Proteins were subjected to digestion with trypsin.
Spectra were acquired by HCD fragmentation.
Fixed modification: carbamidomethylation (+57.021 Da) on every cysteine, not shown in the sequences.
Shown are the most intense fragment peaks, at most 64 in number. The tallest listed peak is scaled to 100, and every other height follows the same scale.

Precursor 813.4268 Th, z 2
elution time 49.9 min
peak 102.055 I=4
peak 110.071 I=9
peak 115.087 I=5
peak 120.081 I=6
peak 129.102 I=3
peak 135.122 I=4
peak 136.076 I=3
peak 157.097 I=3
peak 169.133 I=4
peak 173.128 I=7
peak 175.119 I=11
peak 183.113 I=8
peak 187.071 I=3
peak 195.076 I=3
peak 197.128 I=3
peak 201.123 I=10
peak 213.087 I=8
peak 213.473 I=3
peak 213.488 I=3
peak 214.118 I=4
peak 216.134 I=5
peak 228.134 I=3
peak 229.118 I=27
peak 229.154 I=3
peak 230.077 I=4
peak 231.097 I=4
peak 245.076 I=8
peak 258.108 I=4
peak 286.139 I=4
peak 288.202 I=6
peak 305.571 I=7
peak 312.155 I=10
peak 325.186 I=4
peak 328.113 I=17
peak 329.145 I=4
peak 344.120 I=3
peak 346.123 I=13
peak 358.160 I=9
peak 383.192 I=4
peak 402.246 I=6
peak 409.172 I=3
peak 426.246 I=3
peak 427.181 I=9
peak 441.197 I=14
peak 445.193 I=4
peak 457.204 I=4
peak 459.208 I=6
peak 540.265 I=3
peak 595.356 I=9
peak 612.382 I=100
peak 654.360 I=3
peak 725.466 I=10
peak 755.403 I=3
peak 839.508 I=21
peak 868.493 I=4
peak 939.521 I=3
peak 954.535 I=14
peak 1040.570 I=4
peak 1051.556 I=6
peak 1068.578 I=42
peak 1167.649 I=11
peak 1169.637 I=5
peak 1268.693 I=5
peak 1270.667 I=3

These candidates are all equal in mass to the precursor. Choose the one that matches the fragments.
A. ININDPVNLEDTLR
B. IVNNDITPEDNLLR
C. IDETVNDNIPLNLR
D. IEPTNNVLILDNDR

Answer: C
Looking at matched b and y ions, we get 3 for A, 2 for B, 13 for C and 1 for D.

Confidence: 99%
Assignments: 102.055 E immonium; 175.119 y1; 201.123 a2; 213.087 internal-ET-H2O; 214.118 internal-VN; 228.134 internal-NI; 229.118 b2; 230.077 internal-ND; 231.097 internal-ET; 245.076 internal-DE; 288.202 y2; 325.186 internal-NIP; 328.113 internal-DET-H2O; 329.145 internal-VND; 344.120 internal-NDN; 346.123 internal-DET; 358.160 b3; 402.246 y3; 441.197 b4-H2O; 445.193 internal-DETV; 457.204 internal-NDNI; 459.208 b4; 540.265 b5-H2O; 595.356 y5-NH3; 612.382 y5; 725.466 y6; 839.508 y7; 954.535 y8; 1051.556 y9-NH3; 1068.578 y9; 1167.649 y10; 1268.693 y11